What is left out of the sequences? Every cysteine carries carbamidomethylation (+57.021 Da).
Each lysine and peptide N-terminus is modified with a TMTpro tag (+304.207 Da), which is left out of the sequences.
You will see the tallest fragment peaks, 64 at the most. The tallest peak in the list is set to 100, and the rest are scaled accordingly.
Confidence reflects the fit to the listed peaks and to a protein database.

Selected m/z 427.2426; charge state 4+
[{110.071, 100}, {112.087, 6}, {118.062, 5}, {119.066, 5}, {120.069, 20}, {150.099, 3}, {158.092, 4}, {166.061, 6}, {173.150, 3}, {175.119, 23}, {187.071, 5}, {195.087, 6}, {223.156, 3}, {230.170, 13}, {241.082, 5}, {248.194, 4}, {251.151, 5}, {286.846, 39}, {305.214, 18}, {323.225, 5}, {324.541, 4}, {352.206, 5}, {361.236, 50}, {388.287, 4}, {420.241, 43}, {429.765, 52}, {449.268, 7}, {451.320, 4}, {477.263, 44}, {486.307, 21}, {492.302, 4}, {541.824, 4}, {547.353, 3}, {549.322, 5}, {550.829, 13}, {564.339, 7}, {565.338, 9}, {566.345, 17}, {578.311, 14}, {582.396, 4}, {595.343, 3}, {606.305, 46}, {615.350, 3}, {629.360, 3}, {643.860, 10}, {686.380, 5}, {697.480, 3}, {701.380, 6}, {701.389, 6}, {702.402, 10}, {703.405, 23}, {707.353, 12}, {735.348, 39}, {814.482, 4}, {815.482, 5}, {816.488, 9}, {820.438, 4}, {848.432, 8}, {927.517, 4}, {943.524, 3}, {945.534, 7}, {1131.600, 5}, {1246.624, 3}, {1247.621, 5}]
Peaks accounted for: 175.119: y1 +R | 361.236: y4(2+) +GGK | 429.765: y5(2+) +H | 286.846: y5(3+) | 486.307: y6(2+) +L | 324.541: y6(3+) | 550.829: y7(2+) +E | 615.350: y8(2+) +E | 643.860: y9(2+) +G | 420.241: b1 +N(deam) | 477.263: b2 +G | 606.305: b3 +E | 735.348: b4 +E | 848.432: b5 +L | 158.092: y1-NH3 | 541.824: y7-H2O(2+) | 449.268: a2 | 578.311: a3 | 707.353: a4 | 820.438: a5 | 187.071: internal-GE | 195.087: internal-HG | 223.156: internal-LH-CO | 251.151: internal-LH | 547.353: internal-GGK | 110.071: immonium H | 112.087: immonium R-NH3 | 305.214: cleaved tag
Hits: {"N(deam)GEELHGGKR": 0.99}
Molecular formula: C60[13C]14H122N18[15N]4O23
Calculated monoisotopic mass: 1704.9404 Da
Precursor error: +0.5 ppm
Share of listed intensity explained: 72%
Backbone bonds with an ion: 7 of 9
Source protein: Vacuolar protein sorting-associated protein 35 (VPS35, Q96QK1)
Residues: 686-695
Taxon: Homo sapiens
Measured neutral mass: 1704.941 Da
Order not shown by the fragments: G7-K9

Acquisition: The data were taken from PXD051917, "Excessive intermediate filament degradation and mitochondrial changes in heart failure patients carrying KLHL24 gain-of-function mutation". Organism: Homo sapiens. The peptides result from digestion with trypsin. Acquisition details: instrument Orbitrap Exploris 480, fragmentation HCD.